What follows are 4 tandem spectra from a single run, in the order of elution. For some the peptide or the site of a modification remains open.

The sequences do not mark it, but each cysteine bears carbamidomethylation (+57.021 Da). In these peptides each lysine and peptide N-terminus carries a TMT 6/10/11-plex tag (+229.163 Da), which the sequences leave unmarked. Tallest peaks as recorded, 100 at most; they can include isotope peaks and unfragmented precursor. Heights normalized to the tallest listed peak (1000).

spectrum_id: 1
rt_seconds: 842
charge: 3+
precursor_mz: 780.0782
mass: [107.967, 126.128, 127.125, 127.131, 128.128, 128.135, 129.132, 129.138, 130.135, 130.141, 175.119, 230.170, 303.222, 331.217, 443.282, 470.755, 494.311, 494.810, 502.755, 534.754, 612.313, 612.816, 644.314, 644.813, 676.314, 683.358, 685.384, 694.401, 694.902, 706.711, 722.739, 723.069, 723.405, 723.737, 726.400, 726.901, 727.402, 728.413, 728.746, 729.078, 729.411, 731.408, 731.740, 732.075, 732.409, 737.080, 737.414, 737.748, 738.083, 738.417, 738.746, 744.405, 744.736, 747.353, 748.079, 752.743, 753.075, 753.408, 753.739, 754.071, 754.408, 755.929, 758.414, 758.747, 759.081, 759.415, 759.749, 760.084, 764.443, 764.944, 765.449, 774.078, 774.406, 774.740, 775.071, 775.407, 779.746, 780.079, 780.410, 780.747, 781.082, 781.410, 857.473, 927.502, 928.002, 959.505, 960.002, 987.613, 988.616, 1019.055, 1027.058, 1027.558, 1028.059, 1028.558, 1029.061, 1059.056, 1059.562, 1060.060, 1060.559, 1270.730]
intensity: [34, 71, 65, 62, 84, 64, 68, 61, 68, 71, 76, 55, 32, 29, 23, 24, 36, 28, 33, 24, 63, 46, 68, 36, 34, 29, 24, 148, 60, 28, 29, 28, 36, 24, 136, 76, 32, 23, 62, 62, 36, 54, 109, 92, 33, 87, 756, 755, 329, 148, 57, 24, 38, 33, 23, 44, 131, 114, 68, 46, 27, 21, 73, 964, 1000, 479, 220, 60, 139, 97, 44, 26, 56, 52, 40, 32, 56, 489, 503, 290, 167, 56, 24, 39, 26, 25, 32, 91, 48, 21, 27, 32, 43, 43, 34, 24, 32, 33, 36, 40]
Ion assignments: 175.119: y1 | 987.613: y7 | 494.311: y7++ | 1270.730: y10 | 764.443: y12++ | 857.473: y14++ | 331.217: b1 | 534.754: b7++ | 676.314: b10++ | 755.929: y12-NH3++ | 747.353: b5-CH4SO | 303.222: a1 | 758.747: parent-CH4SO+++ | 774.078: parent-H2O+++ | 774.406: parent-NH3+++ | 780.079: parent+++ | 230.170: tag ion | 126.128: reporter | 127.125: reporter | 127.131: reporter | 128.128: reporter | 128.135: reporter | 129.132: reporter | 129.138: reporter | 130.135: reporter | 130.141: reporter | 494.810: y7++ M+1 | 759.081: parent-CH4SO+++ M+1 | 759.415: parent-CH4SO+++ M+2 | 759.749: parent-CH4SO+++ M+3 | 764.944: y12++ M+1 | 765.449: y12++ M+2 | 774.740: parent-NH3+++ M+1 | 775.071: parent-NH3+++ M+2 | 775.407: parent-NH3+++ M+3 | 780.410: parent+++ M+1 | 780.747: parent+++ M+2 | 781.082: parent+++ M+3 | 988.616: y7 M+1
Candidates: {"TM(+15.99)M(+15.99)GETRPADSKPGTIR": "probable"}
Modified residues: oxidation on M2 and oxidation on M3; Formula: C91[13C]8H170N26[15N]2O32S2; Precursor mass error: -2.5 ppm; Explained intensity: 55%; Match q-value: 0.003; From protein: Nucleoside diphosphate kinase (E7CHR6); Order not shown by the fragments: G4-E5, T6-R7, P8-D10, S11-I16

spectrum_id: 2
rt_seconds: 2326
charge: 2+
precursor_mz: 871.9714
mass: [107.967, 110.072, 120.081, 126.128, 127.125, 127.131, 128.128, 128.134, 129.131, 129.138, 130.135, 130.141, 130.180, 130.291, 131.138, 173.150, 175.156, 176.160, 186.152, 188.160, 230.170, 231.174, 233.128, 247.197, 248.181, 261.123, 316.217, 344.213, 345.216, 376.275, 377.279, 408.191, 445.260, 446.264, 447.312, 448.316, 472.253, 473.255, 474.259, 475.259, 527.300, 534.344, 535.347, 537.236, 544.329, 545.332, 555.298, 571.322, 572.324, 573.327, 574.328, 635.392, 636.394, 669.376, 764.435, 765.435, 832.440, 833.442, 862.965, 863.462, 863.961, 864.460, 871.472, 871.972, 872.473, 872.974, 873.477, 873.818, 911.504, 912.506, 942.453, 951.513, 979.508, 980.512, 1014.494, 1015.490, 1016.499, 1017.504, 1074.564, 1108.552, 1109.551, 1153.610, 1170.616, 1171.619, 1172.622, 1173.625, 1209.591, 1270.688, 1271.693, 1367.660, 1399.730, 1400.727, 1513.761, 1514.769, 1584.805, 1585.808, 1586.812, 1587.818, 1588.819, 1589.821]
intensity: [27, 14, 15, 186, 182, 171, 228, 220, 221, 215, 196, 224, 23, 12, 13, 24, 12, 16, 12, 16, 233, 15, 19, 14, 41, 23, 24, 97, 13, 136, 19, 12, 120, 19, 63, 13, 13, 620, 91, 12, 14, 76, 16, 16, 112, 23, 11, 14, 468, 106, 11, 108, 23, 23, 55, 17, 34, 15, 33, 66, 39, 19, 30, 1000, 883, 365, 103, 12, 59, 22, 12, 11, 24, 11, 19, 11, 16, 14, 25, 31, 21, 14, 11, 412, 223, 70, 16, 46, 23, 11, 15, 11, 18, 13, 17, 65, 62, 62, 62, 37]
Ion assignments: 376.275: y1 | 447.312: y2 | 534.344: y3 | 635.392: y4 | 764.435: y5 | 911.504: y6 | 1074.564: y7 | 1171.619: y8 | 1270.688: y9 | 1399.730: y10 | 344.213: b1 | 473.255: b2 | 572.324: b3 | 669.376: b4 | 832.440: b5 | 979.508: b6 | 1108.552: b7 | 1209.591: b8 | 1367.660: b10 | 1153.610: y8-H2O | 555.298: b3-NH3 | 316.217: a1 | 445.260: a2 | 544.329: a3 | 951.513: a6 | 862.965: parent-H2O++ | 863.462: parent-NH3++ | 871.972: parent++ | 233.128: internal PY-CO | 261.123: internal PY | 408.191: internal PYF | 537.236: internal PYFE | 120.081: imm. F | 230.170: tag ion | 126.128: reporter | 127.125: reporter | 127.131: reporter | 128.128: reporter | 128.134: reporter | 129.131: reporter | 129.138: reporter | 130.135: reporter | 130.141: reporter | 131.138: reporter | 231.174: tag ion M+1 | 345.216: b1 M+1 | 377.279: y1 M+1 | 446.264: a2 M+1 | 448.316: y2 M+1 | 474.259: b2 M+1 | 475.259: b2 M+2 | 535.347: y3 M+1 | 545.332: a3 M+1 | 573.327: b3 M+1 | 574.328: b3 M+2 | 636.394: y4 M+1 | 765.435: y5 M+1 | 833.442: b5 M+1 | 863.961: parent-NH3++ M+1 | 864.460: parent-NH3++ M+2 | 872.473: parent++ M+1 | 872.974: parent++ M+2 | 873.477: parent++ M+3 | 912.506: y6 M+1 | 980.512: b6 M+1 | 1109.551: b7 M+1 | 1172.622: y8 M+1 | 1173.625: y8 M+2 | 1271.693: y9 M+1 | 1400.727: y10 M+1
Candidates: {"NEVPYFETSAK": "confident"}
Modified residues: only the fixed ones; Formula: C74[13C]8H125N15[15N]2O24; Precursor mass error: -0.6 ppm; Explained intensity: 92%; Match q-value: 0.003; From protein: Rab7 (A0A4Y6HT99); Order not shown by the fragments: none

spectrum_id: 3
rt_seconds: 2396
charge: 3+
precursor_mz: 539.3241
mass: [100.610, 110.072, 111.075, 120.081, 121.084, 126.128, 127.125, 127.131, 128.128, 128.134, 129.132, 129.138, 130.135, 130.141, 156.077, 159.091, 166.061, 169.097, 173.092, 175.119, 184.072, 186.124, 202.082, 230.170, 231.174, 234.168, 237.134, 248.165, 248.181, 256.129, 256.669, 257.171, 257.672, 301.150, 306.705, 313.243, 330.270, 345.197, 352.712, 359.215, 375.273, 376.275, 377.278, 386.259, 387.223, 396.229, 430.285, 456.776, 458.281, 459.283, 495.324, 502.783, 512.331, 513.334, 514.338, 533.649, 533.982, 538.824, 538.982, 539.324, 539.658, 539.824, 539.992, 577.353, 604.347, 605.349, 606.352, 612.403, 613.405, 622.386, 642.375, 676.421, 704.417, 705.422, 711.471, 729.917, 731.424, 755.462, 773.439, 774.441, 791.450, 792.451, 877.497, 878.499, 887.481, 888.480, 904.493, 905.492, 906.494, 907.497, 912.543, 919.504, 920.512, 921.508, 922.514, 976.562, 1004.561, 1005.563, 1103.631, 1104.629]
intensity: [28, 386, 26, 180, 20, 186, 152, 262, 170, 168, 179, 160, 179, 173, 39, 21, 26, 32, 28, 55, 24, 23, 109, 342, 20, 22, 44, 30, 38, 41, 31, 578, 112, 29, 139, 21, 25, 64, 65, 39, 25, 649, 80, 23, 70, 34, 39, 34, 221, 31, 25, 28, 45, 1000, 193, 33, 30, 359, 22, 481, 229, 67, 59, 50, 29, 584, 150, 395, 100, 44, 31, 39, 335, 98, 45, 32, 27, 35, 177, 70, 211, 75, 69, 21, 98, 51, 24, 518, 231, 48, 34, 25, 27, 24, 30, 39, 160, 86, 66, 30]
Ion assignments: 376.275: y1 | 704.417: y4 | 352.712: y4++ | 345.197: b1 | 458.281: b2 | 430.285: a2 | 533.649: parent-NH3+++ | 539.324: parent+++ | 230.170: tag ion | 126.128: reporter | 127.125: reporter | 127.131: reporter | 128.128: reporter | 128.134: reporter | 129.132: reporter | 129.138: reporter | 130.135: reporter | 130.141: reporter | 231.174: tag ion M+1 | 377.278: y1 M+1 | 459.283: b2 M+1 | 533.982: parent-NH3+++ M+1 | 539.658: parent+++ M+1 | 539.992: parent+++ M+2 | 705.422: y4 M+1
Candidates: {"DLVELLQEAK": "possible"}

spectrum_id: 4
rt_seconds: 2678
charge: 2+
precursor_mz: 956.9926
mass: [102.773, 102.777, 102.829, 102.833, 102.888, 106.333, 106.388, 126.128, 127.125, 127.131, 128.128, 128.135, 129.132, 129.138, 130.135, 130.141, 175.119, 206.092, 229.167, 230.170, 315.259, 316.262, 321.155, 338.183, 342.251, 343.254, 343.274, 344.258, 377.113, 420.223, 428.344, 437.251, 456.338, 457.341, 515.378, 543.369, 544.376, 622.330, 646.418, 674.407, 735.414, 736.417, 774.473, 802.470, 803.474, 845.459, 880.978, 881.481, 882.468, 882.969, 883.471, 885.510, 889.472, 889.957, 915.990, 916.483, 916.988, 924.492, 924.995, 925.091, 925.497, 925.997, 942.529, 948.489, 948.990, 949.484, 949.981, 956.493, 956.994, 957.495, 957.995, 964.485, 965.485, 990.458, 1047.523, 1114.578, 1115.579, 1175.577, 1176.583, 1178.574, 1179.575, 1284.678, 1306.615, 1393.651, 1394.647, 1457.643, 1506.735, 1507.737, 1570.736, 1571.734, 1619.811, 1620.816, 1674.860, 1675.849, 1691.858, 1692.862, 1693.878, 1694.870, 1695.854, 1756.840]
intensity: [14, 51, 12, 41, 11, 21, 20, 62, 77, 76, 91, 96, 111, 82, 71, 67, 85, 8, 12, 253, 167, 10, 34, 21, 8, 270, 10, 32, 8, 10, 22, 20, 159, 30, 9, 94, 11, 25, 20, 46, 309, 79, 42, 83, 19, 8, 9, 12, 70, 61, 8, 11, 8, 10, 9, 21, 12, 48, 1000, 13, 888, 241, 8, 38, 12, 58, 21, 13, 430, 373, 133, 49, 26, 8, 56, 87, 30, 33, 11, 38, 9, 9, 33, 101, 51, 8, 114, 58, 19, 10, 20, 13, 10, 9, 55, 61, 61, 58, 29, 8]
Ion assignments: 175.119: y1 | 338.183: y2 | 437.251: y3 | 622.330: y5 | 735.414: y6 | 964.485: y9 | 1457.643: y13 | 1570.736: y14 | 343.254: b1 | 456.338: b2 | 543.369: b3 | 674.407: b4 | 802.470: b5 | 1178.574: b9 | 321.155: y2-NH3 | 420.223: y3-NH3 | 1047.523: y10-CH4SO | 1175.577: y11-CH4SO | 1306.615: y12-CH4SO | 1393.651: y13-CH4SO | 1506.735: y14-CH4SO | 885.510: b6-CH4SO | 942.529: b7-CH4SO | 1114.578: b9-CH4SO | 1284.678: b11-CH4SO | 1674.860: b14-CH4SO | 315.259: a1 | 428.344: a2 | 515.378: a3 | 646.418: a4 | 774.473: a5 | 924.995: parent-CH4SO++ | 948.489: parent-NH3++ | 956.994: parent++ | 377.113: internal M(+15.99)GGD | 230.170: tag ion | 126.128: reporter | 127.125: reporter | 127.131: reporter | 128.128: reporter | 128.135: reporter | 129.132: reporter | 129.138: reporter | 130.135: reporter | 130.141: reporter | 316.262: a1 M+1 | 344.258: b1 M+1 | 457.341: b2 M+1 | 544.376: b3 M+1 | 736.417: y6 M+1 | 803.474: b5 M+1 | 925.497: parent-CH4SO++ M+1 | 925.997: parent-CH4SO++ M+2 | 948.990: parent-NH3++ M+1 | 957.495: parent++ M+1 | 957.995: parent++ M+2 | 965.485: y9 M+1 | 1115.579: b9-CH4SO M+1 | 1176.583: y11-CH4SO M+1 | 1179.575: b9 M+1 | 1394.647: y13-CH4SO M+1 | 1507.737: y14-CH4SO M+1 | 1571.734: y14 M+1 | 1675.849: b14-CH4SO M+1
Candidates: {"IISMQM(+15.99)GGDLGQVYR": "confident"}
Modified residues: oxidation on M6; Formula: C79[13C]4H138N21[15N]O25S2; Precursor mass error: -2.2 ppm; Explained intensity: 88%; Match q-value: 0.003; From protein: Arginine kinase (Q9NH48); Order not shown by the fragments: G7-D9, G11-Q12

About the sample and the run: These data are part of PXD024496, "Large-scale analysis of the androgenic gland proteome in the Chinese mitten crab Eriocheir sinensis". Material from Eriocheir sinensis was analysed. Proteome profiling of the androgenic gland of the Chinese mitten crab, part of a genome project that combined multiple omics to study sexual development. Androgenic gland samples from three crabs were analysed with no experimental groups. Sample details: material: androgenic gland. Proteolysis: trypsin. Instrument: Q Exactive HF (fragmentation by HCD).